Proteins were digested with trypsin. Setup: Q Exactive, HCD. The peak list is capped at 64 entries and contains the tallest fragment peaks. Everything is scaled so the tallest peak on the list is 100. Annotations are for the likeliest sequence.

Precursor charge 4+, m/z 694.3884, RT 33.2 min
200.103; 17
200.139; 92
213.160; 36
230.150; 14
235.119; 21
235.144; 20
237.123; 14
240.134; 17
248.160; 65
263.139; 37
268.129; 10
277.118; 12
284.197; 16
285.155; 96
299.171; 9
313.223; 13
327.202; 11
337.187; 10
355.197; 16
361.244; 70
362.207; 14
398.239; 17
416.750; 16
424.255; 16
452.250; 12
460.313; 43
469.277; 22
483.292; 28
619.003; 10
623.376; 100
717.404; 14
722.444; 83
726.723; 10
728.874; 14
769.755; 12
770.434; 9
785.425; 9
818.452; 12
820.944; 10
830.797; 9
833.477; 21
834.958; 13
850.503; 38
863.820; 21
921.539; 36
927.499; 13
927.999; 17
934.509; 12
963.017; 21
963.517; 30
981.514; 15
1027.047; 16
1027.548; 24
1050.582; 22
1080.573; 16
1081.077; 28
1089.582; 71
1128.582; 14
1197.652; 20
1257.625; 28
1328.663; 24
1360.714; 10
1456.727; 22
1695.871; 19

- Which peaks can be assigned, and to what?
  - 248.160: y2 +TK
- 361.244: y3 +L
- 460.313: y4 +V
- 623.376: y5 +Y
- 722.444: y6 +V
- 850.503: y7 +Q
- 921.539: y8 +A
- 1050.582: y9 +E
- 1197.652: y10 +F
- 1360.714: y11 +Y
- 1695.871: y14 +PHT
- 1089.582: y19 2+
- 726.723: y19 3+
- 830.797: y22 3+ +LAK
- 863.820: y23 3+ +V
- 285.155: b3 +GQV
- 398.239: b4 +L
- 469.277: b5 +A
- 927.499: b17 2+
- 963.017: b18 2+ +A
- 1027.047: b19 2+ +Q
- 230.150: y2-H2O
- 833.477: y7-NH3
- 416.750: y7-H2O 2+
- 1080.573: y19-H2O 2+
- 1081.077: y19-NH3 2+
- 268.129: b3-NH3
- 452.250: b5-NH3
- 200.103: int(AQ)
- 200.139: int(AK)
- 213.160: int(VL)
- 235.119: int(PH)
- 235.144: int(VY-CO)
- 263.139: int(VY)
- 277.118: int(FE)
- 284.197: int(VLA)
- 299.171: int(AQV)
- 313.223: int(LAK)
- 355.197: int(PGSI)
- 362.207: int(VYV)
- 483.292: int(PGSIK)
- 927.999: b17 2+ M+1
- 963.517: b18 2+ M+1
- 1027.548: b19 2+ M+1

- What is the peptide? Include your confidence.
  {"GQVLAKPGSIKPHTYFEAQVYVLTK": "very strong"}

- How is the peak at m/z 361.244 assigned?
  m/z 361.244 is y3: the last 3 residues (LTK), charge 1+.